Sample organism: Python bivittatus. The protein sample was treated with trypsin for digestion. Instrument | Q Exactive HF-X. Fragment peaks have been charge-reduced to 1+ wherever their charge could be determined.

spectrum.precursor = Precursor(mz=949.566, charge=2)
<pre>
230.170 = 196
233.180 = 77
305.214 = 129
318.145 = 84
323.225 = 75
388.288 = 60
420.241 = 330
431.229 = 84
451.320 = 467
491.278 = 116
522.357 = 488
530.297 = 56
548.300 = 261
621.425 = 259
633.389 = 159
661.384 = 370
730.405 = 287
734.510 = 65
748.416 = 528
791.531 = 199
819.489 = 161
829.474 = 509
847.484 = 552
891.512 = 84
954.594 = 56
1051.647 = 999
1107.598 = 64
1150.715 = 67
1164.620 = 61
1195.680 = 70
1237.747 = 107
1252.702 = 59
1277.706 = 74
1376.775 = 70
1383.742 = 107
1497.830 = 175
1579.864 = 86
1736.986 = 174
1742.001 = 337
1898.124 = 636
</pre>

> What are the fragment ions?
y1 +K[TMTpro] at 451.32 | y2 +A at 522.36 | y3 +V at 621.43 | y4 +L at 734.51 | y5 +G at 791.53 | y6 +Y at 954.59 | y7 +P at 1051.65 | y8 +V at 1150.72 | y9 +S at 1237.75 | b1 +[TMTpro]-D at 420.24 | b2 +A at 491.28 | b3 +G at 548.30 | b4 +I at 661.38 | b5 +S at 748.42 | b6 +V at 847.48 | b8 +PY at 1107.60 | b9 +G at 1164.62 | b10 +L at 1277.71 | b11 +V at 1376.78 | b5-H2O at 730.41 | b6-H2O at 829.47 | a4 at 633.39 | a6 at 819.49 | prec at 1898.12 | int(PYG) at 318.15 | int(PYGL) at 431.23 | int(PYGLV) at 530.30 | cleaved tag at 305.21

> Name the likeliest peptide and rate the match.
[TMTpro]-DAGISVPYGLVAK[TMTpro] (firm)